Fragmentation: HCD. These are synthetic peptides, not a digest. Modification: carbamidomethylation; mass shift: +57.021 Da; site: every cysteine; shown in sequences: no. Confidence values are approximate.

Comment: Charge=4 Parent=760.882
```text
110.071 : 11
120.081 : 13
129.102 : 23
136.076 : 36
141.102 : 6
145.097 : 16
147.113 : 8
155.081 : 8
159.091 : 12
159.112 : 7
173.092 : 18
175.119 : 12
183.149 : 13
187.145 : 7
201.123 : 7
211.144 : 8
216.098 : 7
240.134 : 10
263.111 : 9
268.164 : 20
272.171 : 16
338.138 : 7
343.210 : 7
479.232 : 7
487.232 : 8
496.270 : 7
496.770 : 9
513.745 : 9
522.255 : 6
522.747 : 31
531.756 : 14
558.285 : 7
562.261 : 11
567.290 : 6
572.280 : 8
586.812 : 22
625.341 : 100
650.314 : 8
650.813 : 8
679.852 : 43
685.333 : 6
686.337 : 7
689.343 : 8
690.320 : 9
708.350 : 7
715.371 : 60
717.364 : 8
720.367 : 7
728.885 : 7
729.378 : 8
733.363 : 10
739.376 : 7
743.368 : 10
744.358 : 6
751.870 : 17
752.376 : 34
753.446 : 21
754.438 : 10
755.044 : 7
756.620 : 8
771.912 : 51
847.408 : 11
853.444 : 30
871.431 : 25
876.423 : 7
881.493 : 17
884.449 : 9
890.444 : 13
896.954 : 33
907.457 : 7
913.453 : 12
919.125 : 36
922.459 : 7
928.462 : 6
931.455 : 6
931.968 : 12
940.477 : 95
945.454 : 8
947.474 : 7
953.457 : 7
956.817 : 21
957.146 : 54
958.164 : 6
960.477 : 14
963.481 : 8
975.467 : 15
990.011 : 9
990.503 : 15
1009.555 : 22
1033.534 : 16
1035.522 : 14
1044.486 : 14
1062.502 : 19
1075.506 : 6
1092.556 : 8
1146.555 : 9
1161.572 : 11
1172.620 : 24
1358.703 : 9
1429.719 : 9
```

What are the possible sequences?
ATLSCRASQSVSSYLAWYQQKPGQAPR - 99%

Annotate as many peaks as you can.
  625.34 y6
  940.48 y16++
  715.37 y12++
  957.15 y25+++ 13C
  771.91 y13++
  679.85 y11++
  919.13 y24+++
  136.08 immonium Y
  896.95 y15++
  522.75 b10-H2O++
  853.44 y14++
  1172.62 y10
  586.81 y10++
  1009.56 y9
  753.45 y7
  956.82 y25+++
  268.16 b3-H2O
  1062.50 b10
  173.09 b2
  881.49 y8
  145.10 a2
  1033.53 y18++
  272.17 y2
  975.47 b9
  990.50 y26+++
  531.76 b10++
  1044.49 b10-H2O
  159.09 immonium W
  931.97 y16-NH3++
  175.12 y1
  847.41 b8
  1161.57 b11
  990.01 y17++
  496.77 y9-NH3++
  1358.70 y11
  689.34 b6
  155.08 b2-H2O
  572.28 b11-H2O++
  756.62 p-NH3++++
  338.14 SSY internal
  479.23 b9-H2O++
  201.12 LS internal
  343.21 y3
  216.10 SQ internal
  947.47 a9

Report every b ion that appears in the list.
b2, b6, b8, b9, b10 and b11.

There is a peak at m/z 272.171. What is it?
The ion y2 gives the peak at m/z 272.171; it corresponds to the last 2 residues (PR), charge 1+.

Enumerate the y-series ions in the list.
y1, y2, y3, y6, y7, y8, y9, y10, y11, y12, y13, y14, y15, y16, y17, y18, y24, y25 and y26.